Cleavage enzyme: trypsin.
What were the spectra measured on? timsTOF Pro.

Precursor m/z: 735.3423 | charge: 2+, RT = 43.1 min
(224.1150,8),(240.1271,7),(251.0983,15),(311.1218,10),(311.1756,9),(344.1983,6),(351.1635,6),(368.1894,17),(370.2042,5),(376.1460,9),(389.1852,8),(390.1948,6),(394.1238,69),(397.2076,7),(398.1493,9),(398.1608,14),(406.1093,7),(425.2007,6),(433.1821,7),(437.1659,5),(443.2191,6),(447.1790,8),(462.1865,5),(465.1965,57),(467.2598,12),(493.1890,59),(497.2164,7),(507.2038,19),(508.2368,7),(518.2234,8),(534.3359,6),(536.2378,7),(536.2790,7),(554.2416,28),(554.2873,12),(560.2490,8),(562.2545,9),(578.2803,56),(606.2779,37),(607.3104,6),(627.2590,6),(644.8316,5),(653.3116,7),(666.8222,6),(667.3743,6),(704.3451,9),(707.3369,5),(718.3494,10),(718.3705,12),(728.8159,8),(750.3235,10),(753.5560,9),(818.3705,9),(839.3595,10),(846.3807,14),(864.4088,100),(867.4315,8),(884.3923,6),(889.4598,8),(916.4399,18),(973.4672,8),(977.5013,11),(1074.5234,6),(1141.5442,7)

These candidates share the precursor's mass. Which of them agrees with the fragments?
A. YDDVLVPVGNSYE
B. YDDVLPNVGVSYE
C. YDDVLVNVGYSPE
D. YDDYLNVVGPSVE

B, i.e. YDDVLPNVGVSYE.

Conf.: 99%
Marked peaks: 251.0983 a(2); 311.1218 y(2); 368.1894 PNVG internal; 394.1238 b(3); 398.1608 y(3); 465.1965 a(4); 467.2598 PNVGV internal; 493.1890 b(4); 497.2164 y(4); 536.2378 y(5)-H2O; 554.2416 y(5); 578.2803 a(5); 606.2779 b(5); 653.3116 y(6); 750.3235 y(7)-NH3; 864.4088 y(8); 916.4399 b(8); 973.4672 b(9); 977.5013 y(9); 1141.5442 b(11)-H2O